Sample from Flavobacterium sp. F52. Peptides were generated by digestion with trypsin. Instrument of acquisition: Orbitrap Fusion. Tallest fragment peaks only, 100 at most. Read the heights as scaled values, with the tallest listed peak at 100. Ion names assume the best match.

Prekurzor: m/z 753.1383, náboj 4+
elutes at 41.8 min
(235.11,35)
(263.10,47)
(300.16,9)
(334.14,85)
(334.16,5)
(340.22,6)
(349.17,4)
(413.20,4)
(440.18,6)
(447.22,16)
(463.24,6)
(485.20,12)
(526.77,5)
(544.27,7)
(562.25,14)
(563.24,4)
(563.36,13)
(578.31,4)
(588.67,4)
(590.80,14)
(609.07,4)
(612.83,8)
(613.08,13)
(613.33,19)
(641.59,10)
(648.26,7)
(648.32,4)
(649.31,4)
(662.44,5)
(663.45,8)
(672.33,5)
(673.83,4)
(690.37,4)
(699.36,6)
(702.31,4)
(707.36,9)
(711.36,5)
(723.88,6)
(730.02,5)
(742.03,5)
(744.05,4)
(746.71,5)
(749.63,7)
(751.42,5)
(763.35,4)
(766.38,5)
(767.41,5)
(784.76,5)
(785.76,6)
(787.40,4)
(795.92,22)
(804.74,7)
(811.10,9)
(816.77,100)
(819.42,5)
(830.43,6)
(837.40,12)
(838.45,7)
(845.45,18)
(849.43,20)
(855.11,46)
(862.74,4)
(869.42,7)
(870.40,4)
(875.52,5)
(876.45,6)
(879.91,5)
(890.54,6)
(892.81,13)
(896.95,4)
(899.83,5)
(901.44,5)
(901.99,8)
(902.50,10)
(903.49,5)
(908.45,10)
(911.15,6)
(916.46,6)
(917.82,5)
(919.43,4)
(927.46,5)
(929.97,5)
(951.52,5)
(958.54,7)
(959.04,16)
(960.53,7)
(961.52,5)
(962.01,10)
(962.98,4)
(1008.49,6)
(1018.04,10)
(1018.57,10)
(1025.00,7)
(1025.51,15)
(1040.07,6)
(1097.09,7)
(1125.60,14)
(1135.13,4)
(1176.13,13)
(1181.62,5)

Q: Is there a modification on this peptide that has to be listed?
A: No reportable modification.

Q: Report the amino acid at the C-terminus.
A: Arginine, i.e. R.

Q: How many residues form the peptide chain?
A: 26 amino acid residues.

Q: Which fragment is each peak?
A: a2 at 235.11, b2 at 263.10, b3 at 334.14, b4 at 447.22, b5 at 562.25, y4 at 563.36, y5 at 662.44, y11-NH3 2+ at 690.37, y12 2+ at 767.41, y13-NH3 2+ at 787.40, y13 2+ at 795.92, y21 3+ at 816.77, y14 2+ at 845.45, y22 3+ at 855.11, y7 at 890.54, y23 3+ at 892.81, y15 2+ at 901.99, y15 2+ iso1 at 902.50, y16 2+ at 958.54, y16 2+ iso1 at 959.04, y17 2+ at 1040.07, y18 2+ at 1097.09, y19 2+ at 1125.60, y20 2+ at 1176.13

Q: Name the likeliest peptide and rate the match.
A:
1. DFAIDPTGNYLLVGHQYTNDIVIFKR [99%]

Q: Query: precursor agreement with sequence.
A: Calculated m/z 753.1422 implies an error of -5.1 ppm.

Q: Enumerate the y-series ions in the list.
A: y4, y5, y7, y12, y13, y14, y15, y16, y17, y18, y19, y20, y21, y22 and y23.

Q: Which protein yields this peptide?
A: 6-phosphogluconolactonase (NU08_3611, A0A444VUB6, Flavobacterium anhuiense), residues 318 to 343 (shared; other genes: 2).

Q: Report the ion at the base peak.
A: m/z 816.77 corresponds to y21 3+, i.e. the last 21 residues (PTGNYLLVGHQYTNDIVIFKR), charge 3+.